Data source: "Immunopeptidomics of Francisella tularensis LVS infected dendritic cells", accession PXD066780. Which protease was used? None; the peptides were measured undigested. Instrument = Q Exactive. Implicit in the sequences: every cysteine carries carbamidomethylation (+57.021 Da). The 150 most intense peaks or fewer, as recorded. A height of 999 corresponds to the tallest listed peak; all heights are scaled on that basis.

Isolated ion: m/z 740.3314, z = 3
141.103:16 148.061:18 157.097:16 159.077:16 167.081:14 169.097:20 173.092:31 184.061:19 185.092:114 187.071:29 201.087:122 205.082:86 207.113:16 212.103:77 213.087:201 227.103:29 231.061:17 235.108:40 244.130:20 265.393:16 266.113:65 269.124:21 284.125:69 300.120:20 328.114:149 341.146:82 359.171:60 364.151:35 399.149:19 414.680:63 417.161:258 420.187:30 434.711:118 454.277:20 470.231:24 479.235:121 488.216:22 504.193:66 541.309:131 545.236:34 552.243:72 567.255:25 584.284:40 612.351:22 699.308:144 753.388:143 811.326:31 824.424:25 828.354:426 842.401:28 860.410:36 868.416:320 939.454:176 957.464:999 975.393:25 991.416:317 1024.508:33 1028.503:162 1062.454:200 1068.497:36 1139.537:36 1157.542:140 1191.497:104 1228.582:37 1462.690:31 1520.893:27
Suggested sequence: DPAGPNFEYAEAPSRLSPDDA (90%)
Modified residues: none
Molecular formula: C96H139N25O36
Precursor error: -4.1 ppm
Share of listed intensity explained: 82%
Bond coverage: 14 of 20
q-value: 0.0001
Source protein: Lipoprotein lipase (Lpl, P11152)
Position in protein: 183-203
Taxon: Mus musculus
Precursor neutral mass: 2217.972 Da
What each peak is:
  205.082 y2 +DA
  417.161 y4 +PD
  504.193 y5 +S
  860.410 y8 +SRL
  957.464 y9 +P
  479.235 y9++
  1028.503 y10 +A
  1157.542 y11 +E
  1228.582 y12 +A
  213.087 b2 +DP
  284.125 b3 +A
  341.146 b4 +G
  552.243 b6 +PN
  699.308 b7 +F
  828.354 b8 +E
  991.416 b9 +Y
  1062.454 b10 +A
  1191.497 b11 +E
  187.071 y2-H2O
  399.149 y4-H2O
  842.401 y8-H2O
  939.454 y9-H2O
  470.231 y9-H2O++
  1139.537 y11-H2O
  266.113 b3-H2O
  420.187 b5-H2O
  811.326 b8-NH3
  185.092 a2
  141.103 internal-PA-CO
  169.097 internal-PA
  173.092 internal-AE-CO
  201.087 internal-AE
  207.113 internal-YA-CO
  212.103 internal-PN
  231.061 internal-DD
  235.108 internal-YA
  269.124 internal-GPN
  300.120 internal-SPD
  328.114 internal-PDD
  359.171 internal-PNF
  364.151 internal-EYA
  454.277 internal-PSRL
  488.216 internal-PNFE
  541.309 internal-PSRLS
  584.284 internal-PAGPNF